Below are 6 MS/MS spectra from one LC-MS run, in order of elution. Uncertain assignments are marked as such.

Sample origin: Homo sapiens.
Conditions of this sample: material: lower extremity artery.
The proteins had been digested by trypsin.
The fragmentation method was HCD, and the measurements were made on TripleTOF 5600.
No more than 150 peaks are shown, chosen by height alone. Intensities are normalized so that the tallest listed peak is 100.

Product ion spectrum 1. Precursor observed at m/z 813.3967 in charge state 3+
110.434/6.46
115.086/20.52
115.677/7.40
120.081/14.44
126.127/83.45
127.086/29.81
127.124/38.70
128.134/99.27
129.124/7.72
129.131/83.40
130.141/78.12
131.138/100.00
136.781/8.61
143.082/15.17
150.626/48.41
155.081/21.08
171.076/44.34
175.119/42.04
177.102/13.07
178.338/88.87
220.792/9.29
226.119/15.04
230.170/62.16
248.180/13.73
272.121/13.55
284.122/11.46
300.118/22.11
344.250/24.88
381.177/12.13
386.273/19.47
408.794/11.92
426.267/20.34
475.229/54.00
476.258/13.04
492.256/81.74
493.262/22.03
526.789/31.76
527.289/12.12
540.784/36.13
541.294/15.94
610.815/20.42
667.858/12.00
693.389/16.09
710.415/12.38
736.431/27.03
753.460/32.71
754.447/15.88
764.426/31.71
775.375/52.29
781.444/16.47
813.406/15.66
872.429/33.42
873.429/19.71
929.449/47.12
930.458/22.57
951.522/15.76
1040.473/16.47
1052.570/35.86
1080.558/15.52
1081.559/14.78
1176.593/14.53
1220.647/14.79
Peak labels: 131.138 -> tag reporter, 128.134 -> tag reporter, 126.127 -> tag reporter, 129.131 -> tag reporter, 492.256 -> y(4), 130.141 -> tag reporter, 230.170 -> whole tag, 475.229 -> y(4)-NH3, 775.375 -> y(7), 929.449 -> y(9), 171.076 -> int. P(+15.99)G, 175.119 -> y(1), 127.124 -> tag reporter, 540.784 -> b(9)^2, 1052.570 -> a(9), 872.429 -> y(8), 753.460 -> a(6), 764.426 -> b(6)-NH3, 127.086 -> int. GP-CO, 930.458 -> y(9)+i, 300.118 -> int. P(+15.99)GE, 493.262 -> y(4)+i, 155.081 -> int. GP, 426.267 -> b(2)-NH3, 873.429 -> y(8)+i, 386.273 -> b(1), 781.444 -> b(6), 1040.473 -> y(10)-NH3, 693.389 -> b(5)-NH3, 951.522 -> b(8), 1080.558 -> b(9), 143.082 -> int. P(+15.99)G-CO, 226.119 -> int. PQ, 1081.559 -> b(9)+i, 120.081 -> imm. F, 476.258 -> b(8)^2, 710.415 -> b(5), 381.177 -> int. PPGE, 284.122 -> int. PGE
Proposed sequence: (+229.16)-RGPP(+15.99)GAP(+15.99)GEM(+15.99)GPQGPPGEP(+15.99)GFR
Reliability: very low, 30%
Alternatives: (+229.16)-RGPP(+15.99)GAP(+15.99)GEMGP(+15.99)QGPPGEP(+15.99)GFR, very low, 10%

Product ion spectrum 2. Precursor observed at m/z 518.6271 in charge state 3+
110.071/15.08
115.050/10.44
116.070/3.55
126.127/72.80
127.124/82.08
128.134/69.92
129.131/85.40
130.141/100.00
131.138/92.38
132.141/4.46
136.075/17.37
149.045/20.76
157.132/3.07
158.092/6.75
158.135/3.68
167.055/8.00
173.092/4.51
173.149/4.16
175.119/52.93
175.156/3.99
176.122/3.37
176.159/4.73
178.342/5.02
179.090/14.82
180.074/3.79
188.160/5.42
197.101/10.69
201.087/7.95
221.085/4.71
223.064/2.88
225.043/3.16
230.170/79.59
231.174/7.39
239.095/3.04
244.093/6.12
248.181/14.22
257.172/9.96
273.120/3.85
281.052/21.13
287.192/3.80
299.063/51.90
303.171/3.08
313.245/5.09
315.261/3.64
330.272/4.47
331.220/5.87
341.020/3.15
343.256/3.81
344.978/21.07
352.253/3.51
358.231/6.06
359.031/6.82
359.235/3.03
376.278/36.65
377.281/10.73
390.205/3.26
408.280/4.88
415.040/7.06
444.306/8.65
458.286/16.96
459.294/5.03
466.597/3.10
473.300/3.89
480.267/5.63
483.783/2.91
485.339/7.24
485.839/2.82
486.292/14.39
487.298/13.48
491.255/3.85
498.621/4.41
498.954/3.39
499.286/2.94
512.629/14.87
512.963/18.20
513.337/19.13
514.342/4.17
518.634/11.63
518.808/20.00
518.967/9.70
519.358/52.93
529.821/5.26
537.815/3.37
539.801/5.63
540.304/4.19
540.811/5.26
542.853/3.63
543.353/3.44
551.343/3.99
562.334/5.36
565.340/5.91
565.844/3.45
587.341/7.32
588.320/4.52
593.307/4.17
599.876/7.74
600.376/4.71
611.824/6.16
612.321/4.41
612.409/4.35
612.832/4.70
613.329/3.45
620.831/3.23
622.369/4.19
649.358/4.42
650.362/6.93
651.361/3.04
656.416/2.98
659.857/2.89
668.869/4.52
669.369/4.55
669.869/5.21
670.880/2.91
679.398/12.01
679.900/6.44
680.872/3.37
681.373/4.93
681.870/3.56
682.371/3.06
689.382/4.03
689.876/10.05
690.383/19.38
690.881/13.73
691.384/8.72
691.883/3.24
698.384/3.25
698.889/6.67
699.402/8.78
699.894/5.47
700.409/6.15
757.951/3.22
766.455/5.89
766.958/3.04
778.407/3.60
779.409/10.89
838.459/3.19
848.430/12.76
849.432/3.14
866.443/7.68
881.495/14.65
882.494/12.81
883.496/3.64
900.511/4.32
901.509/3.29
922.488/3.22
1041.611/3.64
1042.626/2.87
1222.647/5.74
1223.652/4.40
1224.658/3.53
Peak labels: 130.141 -> tag reporter, 131.138 -> tag reporter, 129.131 -> tag reporter, 127.124 -> tag reporter, 230.170 -> whole tag, 126.127 -> tag reporter, 128.134 -> tag reporter, 175.119 -> y(1), 690.383 -> b(8)^2, 512.963 -> parent-NH3^3, 458.286 -> b(2), 512.629 -> parent-H2O^3, 690.881 -> b(8)^2+i, 518.634 -> parent^3, 518.967 -> parent^3+i, 691.384 -> b(8)^2+2i, 231.174 -> whole tag+i, 158.092 -> y(1)-NH3, 539.801 -> y(7)-H2O^2, 459.294 -> b(2)+i, 681.373 -> b(8)-H2O^2, 408.280 -> b(3)^2, 588.320 -> y(5), 132.141 -> tag reporter+i, 540.304 -> y(7)-H2O^2+i, 273.120 -> y(2)-NH3, 343.256 -> b(1), 315.261 -> a(1), 681.870 -> b(8)-H2O^2+i, 176.122 -> y(1)+i, 691.883 -> b(8)^2+3i, 682.371 -> b(8)-H2O^2+2i, 483.783 -> b(4)^2
Proposed sequence: (+229.16)-LDK(+229.16)ENAIDR plus a sodium ion in place of a proton (+21.982 Da), site not determined
Reliability: low, 45%
Alternatives: (+229.16)-LDK(+229.16)ENALDR plus a sodium ion in place of a proton (+21.982 Da), site not determined, low, 45%

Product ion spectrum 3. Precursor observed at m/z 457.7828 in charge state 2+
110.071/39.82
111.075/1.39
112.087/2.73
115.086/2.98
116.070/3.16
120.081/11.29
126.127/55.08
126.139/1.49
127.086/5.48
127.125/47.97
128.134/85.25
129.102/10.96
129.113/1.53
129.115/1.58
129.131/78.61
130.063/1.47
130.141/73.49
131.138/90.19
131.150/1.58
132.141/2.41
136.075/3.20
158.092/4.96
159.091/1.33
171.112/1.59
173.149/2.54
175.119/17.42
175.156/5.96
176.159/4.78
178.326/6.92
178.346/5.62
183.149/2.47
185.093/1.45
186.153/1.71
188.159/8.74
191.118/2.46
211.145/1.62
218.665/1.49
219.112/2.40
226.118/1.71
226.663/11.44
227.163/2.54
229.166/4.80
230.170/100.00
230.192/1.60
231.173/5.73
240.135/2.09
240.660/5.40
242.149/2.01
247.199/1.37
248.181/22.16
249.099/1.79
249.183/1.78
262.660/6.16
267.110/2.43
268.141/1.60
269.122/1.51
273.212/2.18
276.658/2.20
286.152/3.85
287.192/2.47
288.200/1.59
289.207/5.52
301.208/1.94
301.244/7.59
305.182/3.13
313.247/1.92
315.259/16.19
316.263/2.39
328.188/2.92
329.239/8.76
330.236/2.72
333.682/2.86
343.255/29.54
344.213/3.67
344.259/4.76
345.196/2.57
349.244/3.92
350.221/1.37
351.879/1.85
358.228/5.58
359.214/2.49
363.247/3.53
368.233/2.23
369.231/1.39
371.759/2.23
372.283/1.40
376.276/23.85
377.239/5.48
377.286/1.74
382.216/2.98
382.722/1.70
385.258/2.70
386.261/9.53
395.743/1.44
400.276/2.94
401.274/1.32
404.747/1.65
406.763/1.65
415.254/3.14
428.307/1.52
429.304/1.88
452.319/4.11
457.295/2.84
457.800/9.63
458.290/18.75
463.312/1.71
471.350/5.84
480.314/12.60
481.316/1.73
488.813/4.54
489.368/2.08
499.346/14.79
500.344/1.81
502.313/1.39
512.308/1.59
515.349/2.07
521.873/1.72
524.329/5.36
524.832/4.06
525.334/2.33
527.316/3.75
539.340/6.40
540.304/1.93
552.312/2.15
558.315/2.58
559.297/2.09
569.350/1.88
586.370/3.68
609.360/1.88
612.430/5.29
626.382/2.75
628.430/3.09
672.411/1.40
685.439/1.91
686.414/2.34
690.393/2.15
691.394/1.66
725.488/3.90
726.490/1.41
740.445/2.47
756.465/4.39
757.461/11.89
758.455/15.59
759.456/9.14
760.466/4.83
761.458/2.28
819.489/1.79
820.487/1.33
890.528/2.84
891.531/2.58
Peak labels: none
Proposed sequence: unknown

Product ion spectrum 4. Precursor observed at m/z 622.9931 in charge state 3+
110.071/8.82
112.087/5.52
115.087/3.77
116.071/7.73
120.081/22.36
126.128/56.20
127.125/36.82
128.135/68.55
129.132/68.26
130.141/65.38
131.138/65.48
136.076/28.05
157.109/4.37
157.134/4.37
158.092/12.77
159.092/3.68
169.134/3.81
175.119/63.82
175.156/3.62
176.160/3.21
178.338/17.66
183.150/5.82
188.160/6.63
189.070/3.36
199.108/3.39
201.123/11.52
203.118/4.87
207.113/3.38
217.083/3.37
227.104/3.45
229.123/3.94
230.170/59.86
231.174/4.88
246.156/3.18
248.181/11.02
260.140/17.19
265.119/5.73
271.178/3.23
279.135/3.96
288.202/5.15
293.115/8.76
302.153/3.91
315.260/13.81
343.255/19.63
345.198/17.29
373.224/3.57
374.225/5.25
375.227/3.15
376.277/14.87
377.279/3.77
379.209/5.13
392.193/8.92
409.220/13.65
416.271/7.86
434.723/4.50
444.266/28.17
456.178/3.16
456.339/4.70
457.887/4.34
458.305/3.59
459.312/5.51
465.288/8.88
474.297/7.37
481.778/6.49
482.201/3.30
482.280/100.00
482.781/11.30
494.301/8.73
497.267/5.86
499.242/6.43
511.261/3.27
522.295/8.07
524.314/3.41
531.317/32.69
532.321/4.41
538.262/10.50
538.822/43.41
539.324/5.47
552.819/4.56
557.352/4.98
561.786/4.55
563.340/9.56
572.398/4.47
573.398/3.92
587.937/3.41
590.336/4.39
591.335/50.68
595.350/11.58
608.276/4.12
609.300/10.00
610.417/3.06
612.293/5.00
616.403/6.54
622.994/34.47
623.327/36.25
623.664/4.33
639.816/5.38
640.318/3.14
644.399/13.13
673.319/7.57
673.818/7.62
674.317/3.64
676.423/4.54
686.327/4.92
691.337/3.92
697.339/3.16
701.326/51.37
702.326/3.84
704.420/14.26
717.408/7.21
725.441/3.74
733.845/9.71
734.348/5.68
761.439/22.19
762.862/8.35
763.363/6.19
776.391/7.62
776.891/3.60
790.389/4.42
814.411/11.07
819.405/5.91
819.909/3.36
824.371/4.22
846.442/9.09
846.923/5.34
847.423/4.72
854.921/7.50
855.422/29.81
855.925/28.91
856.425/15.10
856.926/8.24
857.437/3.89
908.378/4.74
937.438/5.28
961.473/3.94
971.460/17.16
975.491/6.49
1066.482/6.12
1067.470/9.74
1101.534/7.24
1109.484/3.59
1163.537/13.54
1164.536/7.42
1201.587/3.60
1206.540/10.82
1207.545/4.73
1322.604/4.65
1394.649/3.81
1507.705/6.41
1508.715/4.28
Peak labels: 128.135 -> tag reporter, 129.132 -> tag reporter, 131.138 -> tag reporter, 130.141 -> tag reporter, 175.119 -> y(1), 230.170 -> whole tag, 126.128 -> tag reporter, 127.125 -> tag reporter, 623.327 -> parent^3+i, 622.994 -> parent^3, 531.317 -> b(3), 343.255 -> b(1), 315.260 -> a(1), 644.399 -> b(4), 158.092 -> y(1)-NH3, 1206.540 -> y(10)-NH3, 846.442 -> y(7), 762.862 -> y(13)^2, 474.297 -> b(2), 717.408 -> y(6), 616.403 -> a(4), 975.491 -> y(8), 1507.705 -> y(13)-NH3, 763.363 -> y(13)^2+i, 112.087 -> imm. R-NH3, 288.202 -> y(2), 612.293 -> y(10)^2, 231.174 -> whole tag+i, 1207.545 -> y(10)-NH3+i, 532.321 -> b(3)+i, 157.109 -> y(1)-H2O, 623.664 -> parent^3+2i, 1508.715 -> y(13)-NH3+i, 1109.484 -> y(9)-NH3, 458.305 -> y(4), 271.178 -> y(2)-NH3, 697.339 -> y(12)^2
Proposed sequence: (+229.16)-IMGIPEEEQMGLLR plus a sodium ion in place of a proton (+21.982 Da), site not determined
Reliability: high, 90%
Alternatives: none close

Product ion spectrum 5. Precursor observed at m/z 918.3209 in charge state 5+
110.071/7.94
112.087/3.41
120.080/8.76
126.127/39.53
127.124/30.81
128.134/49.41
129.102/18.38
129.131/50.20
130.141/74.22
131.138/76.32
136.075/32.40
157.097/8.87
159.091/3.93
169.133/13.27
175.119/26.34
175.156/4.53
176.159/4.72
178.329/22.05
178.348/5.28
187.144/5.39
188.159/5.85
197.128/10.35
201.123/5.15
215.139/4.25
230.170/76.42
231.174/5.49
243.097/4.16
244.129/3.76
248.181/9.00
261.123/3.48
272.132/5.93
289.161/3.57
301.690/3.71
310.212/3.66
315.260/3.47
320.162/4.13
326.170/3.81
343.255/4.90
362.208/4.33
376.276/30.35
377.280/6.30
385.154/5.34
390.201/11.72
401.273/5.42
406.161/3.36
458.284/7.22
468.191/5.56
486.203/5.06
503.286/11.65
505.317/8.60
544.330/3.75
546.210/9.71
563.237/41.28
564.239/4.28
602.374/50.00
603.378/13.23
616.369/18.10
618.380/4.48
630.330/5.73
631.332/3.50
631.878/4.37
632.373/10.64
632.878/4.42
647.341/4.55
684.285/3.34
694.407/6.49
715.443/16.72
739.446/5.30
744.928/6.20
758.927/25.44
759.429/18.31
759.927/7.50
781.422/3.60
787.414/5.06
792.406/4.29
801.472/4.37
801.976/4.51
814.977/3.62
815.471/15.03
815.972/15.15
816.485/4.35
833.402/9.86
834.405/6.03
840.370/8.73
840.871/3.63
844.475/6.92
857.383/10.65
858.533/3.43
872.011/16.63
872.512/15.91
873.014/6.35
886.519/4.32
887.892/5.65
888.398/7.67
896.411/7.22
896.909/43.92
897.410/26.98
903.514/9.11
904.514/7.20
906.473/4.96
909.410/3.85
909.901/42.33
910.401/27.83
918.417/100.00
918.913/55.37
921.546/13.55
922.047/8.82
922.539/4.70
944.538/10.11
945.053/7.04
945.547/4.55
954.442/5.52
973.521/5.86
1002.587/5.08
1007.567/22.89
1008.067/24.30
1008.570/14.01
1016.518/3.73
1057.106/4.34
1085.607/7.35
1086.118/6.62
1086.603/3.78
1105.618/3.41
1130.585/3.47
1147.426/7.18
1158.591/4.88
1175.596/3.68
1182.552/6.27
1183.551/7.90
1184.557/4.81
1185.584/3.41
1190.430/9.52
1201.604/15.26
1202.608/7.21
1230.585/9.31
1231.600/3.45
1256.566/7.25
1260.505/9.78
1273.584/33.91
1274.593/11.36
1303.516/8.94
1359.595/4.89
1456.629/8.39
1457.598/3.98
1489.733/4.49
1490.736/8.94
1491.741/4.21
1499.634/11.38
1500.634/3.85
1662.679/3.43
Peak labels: 230.170 -> whole tag, 131.138 -> tag reporter, 130.141 -> tag reporter, 129.131 -> tag reporter, 602.374 -> y(3), 128.134 -> tag reporter, 126.127 -> tag reporter, 127.124 -> tag reporter, 376.276 -> y(1), 758.927 -> b(9)^2, 1008.067 -> b(14)^2+i, 1007.567 -> b(14)^2, 759.429 -> b(9)^2+i, 616.369 -> b(3), 715.443 -> b(4), 872.011 -> b(11)^2, 872.512 -> b(11)^2+i, 815.972 -> b(10)^2+i, 815.471 -> b(10)^2, 1008.570 -> b(14)^2+2i, 921.546 -> b(12)^2, 603.378 -> y(3)+i, 390.201 -> b(1), 503.286 -> b(2), 944.538 -> y(12)^2, 903.514 -> y(6), 922.047 -> b(12)^2+i, 120.080 -> imm. F, 505.317 -> y(2), 110.071 -> imm. H, 759.927 -> b(9)^2+2i, 1085.607 -> b(16)^2, 904.514 -> y(6)+i, 844.475 -> b(5), 1086.118 -> b(16)^2+i, 694.407 -> b(8)^2, 873.014 -> b(11)^2+2i, 377.280 -> y(1)+i, 973.521 -> b(6), 231.174 -> whole tag+i, 739.446 -> int. PFK(+229.16)H, 1002.587 -> y(7), 816.485 -> a(5), 1057.106 -> b(15)^2, 362.208 -> a(1), 886.519 -> int. PFK(+229.16)HF, 544.330 -> int. EGK(+229.16), 301.690 -> y(3)^2
Proposed sequence: (+229.16)-C(+57.02)IIVEEGK(+229.16)EILVGDVGVTITDPFK(+229.16)HFVGMLPEK(+229.16) at M+1
Reliability: very high, 99%
Alternatives: none close
Order not fixed by the main ion series: G7-K8, G13-D14, V17-D21, P22-F26, G28-L30

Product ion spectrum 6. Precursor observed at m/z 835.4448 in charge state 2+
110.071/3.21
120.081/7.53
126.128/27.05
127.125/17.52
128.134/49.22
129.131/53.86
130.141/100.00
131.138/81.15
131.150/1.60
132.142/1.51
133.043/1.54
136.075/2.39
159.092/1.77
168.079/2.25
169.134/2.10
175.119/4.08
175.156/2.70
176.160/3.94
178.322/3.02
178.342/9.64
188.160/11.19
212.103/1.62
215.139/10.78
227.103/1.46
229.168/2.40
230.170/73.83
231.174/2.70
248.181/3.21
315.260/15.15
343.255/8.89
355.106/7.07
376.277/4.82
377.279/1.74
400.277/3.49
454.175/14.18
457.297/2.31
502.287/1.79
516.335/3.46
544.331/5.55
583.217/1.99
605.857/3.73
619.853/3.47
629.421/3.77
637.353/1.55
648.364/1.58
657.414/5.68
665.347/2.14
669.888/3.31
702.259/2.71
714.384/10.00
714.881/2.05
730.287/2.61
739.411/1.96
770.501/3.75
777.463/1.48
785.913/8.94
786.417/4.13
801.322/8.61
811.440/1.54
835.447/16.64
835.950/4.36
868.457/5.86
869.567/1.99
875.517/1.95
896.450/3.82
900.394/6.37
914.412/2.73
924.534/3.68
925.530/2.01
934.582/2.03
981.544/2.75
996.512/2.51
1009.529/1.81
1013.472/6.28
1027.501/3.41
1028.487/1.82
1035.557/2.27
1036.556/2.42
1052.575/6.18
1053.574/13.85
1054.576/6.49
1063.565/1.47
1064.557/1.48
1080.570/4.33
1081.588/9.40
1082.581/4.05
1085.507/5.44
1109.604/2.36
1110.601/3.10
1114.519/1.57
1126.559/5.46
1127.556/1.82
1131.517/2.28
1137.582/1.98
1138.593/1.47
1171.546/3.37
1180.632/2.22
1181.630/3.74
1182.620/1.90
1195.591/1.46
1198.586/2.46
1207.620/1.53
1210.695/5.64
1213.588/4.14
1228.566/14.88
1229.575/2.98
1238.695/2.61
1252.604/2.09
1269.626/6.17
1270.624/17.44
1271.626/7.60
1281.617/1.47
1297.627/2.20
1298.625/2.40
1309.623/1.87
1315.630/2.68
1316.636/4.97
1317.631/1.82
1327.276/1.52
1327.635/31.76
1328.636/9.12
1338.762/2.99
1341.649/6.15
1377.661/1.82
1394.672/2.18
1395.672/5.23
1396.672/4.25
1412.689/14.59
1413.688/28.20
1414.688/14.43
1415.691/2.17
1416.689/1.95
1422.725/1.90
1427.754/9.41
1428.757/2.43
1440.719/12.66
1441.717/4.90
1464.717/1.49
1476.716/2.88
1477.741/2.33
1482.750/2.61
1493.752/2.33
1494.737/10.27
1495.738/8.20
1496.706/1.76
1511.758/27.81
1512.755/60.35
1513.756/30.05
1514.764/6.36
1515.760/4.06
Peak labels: 130.141 -> tag reporter, 131.138 -> tag reporter, 230.170 -> whole tag, 129.131 -> tag reporter, 128.134 -> tag reporter, 1327.635 -> y(13), 126.128 -> tag reporter, 127.125 -> tag reporter, 1270.624 -> y(12), 835.447 -> parent^2, 315.260 -> a(1), 215.139 -> y(2), 1328.636 -> y(13)+i, 343.255 -> b(1), 801.322 -> y(7), 1271.626 -> y(12)+i, 120.081 -> imm. F, 900.394 -> y(8), 1013.472 -> y(9), 657.414 -> b(5), 1210.695 -> a(10), 544.331 -> b(4), 1126.559 -> y(10), 835.950 -> parent^2+i, 1213.588 -> y(11), 629.421 -> a(5), 770.501 -> b(6), 400.277 -> b(2), 516.335 -> a(4), 231.174 -> whole tag+i, 1238.695 -> b(10), 730.287 -> y(6), 457.297 -> b(3), 1252.604 -> y(12)-H2O, 583.217 -> y(5), 869.567 -> b(7), 1309.623 -> y(13)-H2O, 1127.556 -> y(10)+i, 131.150 -> tag reporter, 133.043 -> imm. C(cam), 132.142 -> tag reporter+i, 1195.591 -> y(11)-H2O
Proposed sequence: (+229.16)-LGGSLIVAFEGC(+57.02)PV, carrying a sodium ion in place of a proton (+21.982 Da) at an undetermined site
Reliability: high, 90%
Alternatives: none close